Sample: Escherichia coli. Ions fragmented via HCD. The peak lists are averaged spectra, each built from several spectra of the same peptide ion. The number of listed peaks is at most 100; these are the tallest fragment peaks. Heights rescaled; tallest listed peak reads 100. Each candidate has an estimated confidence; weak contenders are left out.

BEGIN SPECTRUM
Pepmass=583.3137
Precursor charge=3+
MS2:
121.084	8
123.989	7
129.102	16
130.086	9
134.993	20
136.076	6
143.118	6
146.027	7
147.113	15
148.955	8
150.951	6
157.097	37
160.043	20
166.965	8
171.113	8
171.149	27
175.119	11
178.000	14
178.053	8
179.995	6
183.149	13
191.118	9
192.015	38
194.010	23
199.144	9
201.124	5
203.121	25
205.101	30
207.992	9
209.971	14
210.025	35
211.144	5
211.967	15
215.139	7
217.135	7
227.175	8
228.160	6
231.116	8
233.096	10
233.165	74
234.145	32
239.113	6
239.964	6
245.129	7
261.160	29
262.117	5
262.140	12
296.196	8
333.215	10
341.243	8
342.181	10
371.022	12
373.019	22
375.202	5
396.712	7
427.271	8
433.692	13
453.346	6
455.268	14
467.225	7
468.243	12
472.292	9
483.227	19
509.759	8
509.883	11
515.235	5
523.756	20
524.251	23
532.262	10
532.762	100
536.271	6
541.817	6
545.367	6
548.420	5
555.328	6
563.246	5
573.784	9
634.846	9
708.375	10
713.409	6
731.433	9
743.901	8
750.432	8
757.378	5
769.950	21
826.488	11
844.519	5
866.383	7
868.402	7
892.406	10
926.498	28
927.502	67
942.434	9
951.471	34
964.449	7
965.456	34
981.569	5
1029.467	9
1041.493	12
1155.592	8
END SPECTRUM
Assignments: y1 = 147.113 | y2 = 234.145 | y3 = 333.215 | y5 = 545.367 | y7 = 731.433 | y8 = 844.519 | y9 = 981.569 | y10^2+ = 541.817 | y12^2+ = 634.846 | y14^2+ = 743.901 | b2 = 262.140 | b13^2+ = 708.375 | y1-H2O = 129.102 | y1-NH3 = 130.086 | y4-NH3^2+ = 215.139 | y7-H2O = 713.409
ID: F(+0.98)LAFGETHLADVLVSK, 90%
Explained intensity: 12%; Cleavages seen: 10 of 15; Source protein: Aminopeptidase N (pepN, P04825); Protein positions: 687-702; Residues the ladder does not order: F1-L2, A3-F4, G5-E6, A10-D11, V12-L13